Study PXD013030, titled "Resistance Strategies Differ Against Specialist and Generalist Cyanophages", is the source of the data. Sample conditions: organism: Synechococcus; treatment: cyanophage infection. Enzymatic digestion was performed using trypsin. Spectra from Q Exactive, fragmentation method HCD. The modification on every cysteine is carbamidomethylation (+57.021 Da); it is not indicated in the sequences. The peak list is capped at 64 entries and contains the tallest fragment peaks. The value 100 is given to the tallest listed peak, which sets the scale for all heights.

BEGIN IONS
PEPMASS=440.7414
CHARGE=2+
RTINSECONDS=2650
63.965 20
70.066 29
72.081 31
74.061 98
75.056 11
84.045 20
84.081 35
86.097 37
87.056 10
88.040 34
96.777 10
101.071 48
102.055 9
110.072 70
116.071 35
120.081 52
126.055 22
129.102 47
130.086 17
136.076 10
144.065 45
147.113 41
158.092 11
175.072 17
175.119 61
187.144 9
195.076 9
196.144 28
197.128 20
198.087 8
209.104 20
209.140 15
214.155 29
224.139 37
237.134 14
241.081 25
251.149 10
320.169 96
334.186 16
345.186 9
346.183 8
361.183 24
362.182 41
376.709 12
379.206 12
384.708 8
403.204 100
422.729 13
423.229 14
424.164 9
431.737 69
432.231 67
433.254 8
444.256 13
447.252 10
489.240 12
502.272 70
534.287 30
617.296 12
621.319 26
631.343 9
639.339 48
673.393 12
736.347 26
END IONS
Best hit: QLHVGGNR (99%)
Modifications: none
Molecular formula: C36H61N15O11
Monoisotopic mass: 879.4675 Da
Matched intensity: 48%
Cleavages seen: 6 of 7
Neutral mass: 879.468 Da
Peptide ends: one end was not made by the enzyme
Peak annotations:
y4+	403.20
y6++	320.17
y5+	502.27
immonium H	110.07
prec-H2O++	431.74
prec-NH3++	432.23
y1+	175.12
a1+	101.07
b3-NH3+	362.18
b2-H2O+	224.14
immonium L/I	86.10
immonium V	72.08
a2+	214.16
immonium Q-NH3	84.05
internal-HV-CO	209.14
internal-HV	237.13
y7++	376.71
b3+	379.21
y1-NH3+	158.09
internal-LH	251.15
immonium N	87.06
y3+	346.18